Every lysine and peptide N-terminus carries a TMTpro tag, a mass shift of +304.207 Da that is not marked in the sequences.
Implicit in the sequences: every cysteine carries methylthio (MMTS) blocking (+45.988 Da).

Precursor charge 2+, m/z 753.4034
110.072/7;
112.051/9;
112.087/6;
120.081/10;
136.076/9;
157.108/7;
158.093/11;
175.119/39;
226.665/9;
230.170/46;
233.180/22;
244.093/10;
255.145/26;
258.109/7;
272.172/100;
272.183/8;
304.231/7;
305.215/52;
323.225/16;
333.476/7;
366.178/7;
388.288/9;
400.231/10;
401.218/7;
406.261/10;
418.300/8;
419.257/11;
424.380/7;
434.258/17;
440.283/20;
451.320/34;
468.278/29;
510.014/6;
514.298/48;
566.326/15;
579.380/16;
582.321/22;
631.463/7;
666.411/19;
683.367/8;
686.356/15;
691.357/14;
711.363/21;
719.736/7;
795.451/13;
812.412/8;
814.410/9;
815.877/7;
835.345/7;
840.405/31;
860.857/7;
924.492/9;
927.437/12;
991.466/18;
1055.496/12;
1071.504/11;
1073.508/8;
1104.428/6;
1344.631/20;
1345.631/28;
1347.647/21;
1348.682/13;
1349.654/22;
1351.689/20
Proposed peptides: {"YNEESQK": "confident"}
Modifications: only the fixed ones; Molecular formula: C53[13C]14H106N12[15N]4O22; Monoisotopic mass: 1504.8019 Da; Explained intensity: 30%; Cleavages seen: 6 of 6; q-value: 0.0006; Organism: Homo sapiens; Measured neutral mass: 1504.792 Da; Order not fixed by the main ion series: none
Matched peaks: imm(Y) 136.076, tag ion 305.215, a1 440.283, y1 451.320, b1 468.278, y2 579.380, b2 582.321, y3 666.411, a3 683.367, b3 711.363, y4 795.451, a4 812.412, b4 840.405, y5 924.492, b5 927.437, b6 1055.496

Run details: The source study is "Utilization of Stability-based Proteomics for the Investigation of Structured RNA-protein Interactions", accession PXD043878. Origin (species): Homo sapiens. The sample: strain: LNCaP; material: nuclear lysate. Protease for the digest: trypsin. Precursors were fragmented using HCD; instrument: Orbitrap Exploris 480.